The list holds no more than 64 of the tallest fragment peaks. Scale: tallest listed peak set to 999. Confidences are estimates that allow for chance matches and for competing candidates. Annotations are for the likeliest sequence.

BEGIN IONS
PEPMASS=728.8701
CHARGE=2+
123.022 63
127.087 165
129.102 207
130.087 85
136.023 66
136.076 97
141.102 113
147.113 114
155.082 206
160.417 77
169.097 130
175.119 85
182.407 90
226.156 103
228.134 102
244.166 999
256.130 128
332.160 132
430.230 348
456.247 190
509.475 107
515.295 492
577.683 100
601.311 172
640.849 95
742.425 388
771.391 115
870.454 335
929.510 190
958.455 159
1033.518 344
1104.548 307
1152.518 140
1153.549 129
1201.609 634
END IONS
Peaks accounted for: {"244.17": "y2", "1201.61": "y11", "1033.52": "y9", "870.45": "y8", "1104.55": "y10", "129.10": "y1-H2O", "155.08": "b2", "456.25": "y4", "601.31": "y11^2", "127.09": "a2", "332.16": "int PAY", "169.10": "int PA", "256.13": "b3", "771.39": "y7", "147.11": "y1", "141.10": "int PA-CO", "226.16": "y2-H2O", "228.13": "a3", "136.08": "imm(Y)", "130.09": "y1-NH3"}
Rank 1: GPTPAYVDSLPDPK
Estimated probability: 0.99
Modified residues: none
Molecular formula: C66H101N15O22
Mass error: +0.7 ppm
Taxon: Trichoplusia ni
Order not fixed by the main ion series: G1-P2, D8-L10, P11-D12

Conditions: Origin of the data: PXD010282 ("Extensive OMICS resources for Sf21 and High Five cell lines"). Species in the dataset: Spodoptera frugiperda and Trichoplusia ni. Digestion was done with trypsin. Multiply charged fragments may be listed at their singly charged m/z, since the data were charge-deconvoluted.